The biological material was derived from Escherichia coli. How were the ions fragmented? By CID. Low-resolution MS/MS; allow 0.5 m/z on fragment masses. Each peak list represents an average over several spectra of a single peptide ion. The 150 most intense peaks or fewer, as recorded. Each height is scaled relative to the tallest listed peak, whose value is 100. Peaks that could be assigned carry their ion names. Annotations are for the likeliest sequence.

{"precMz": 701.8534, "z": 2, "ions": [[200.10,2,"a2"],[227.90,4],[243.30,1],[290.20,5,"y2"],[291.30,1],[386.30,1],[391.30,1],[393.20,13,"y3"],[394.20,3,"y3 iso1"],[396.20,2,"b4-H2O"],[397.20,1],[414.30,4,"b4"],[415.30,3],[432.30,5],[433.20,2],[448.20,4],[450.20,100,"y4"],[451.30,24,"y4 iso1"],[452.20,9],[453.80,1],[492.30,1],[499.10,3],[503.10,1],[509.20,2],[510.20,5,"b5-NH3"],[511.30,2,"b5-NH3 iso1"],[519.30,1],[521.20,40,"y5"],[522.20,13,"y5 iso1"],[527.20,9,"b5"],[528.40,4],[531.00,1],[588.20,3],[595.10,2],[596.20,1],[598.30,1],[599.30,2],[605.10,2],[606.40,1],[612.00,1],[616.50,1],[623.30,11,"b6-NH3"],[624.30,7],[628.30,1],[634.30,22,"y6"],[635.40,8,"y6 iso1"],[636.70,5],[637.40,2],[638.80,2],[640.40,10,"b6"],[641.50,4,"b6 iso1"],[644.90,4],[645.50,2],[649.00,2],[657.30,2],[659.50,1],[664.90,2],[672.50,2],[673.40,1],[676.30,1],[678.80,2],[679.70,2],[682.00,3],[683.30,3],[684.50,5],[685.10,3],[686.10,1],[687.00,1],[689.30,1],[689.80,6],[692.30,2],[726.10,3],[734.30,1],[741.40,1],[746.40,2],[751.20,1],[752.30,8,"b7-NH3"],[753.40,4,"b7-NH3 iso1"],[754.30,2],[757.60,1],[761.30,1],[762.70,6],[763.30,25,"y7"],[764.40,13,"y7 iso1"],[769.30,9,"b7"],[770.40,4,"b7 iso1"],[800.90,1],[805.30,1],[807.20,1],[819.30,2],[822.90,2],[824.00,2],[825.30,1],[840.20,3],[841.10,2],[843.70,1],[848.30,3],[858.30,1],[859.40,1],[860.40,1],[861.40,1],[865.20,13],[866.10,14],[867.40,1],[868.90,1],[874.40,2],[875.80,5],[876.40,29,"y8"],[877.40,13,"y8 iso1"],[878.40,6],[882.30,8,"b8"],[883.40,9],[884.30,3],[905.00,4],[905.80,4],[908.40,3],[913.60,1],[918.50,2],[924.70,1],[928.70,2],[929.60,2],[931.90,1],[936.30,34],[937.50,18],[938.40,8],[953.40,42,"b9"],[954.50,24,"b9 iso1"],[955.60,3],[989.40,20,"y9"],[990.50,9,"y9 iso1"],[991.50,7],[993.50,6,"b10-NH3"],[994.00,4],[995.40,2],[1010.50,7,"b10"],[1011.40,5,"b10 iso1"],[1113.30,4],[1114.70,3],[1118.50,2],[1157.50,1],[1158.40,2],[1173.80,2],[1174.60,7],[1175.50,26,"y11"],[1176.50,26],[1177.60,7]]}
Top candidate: NIGEILELAGCDR (very high)
PTMs: none
Molecular formula: C58H99N17O21S
Share of listed intensity explained: 59%
Protein match: Transaldolase B (talB, P0A870)
Protein positions: 229-241
Organism: Escherichia coli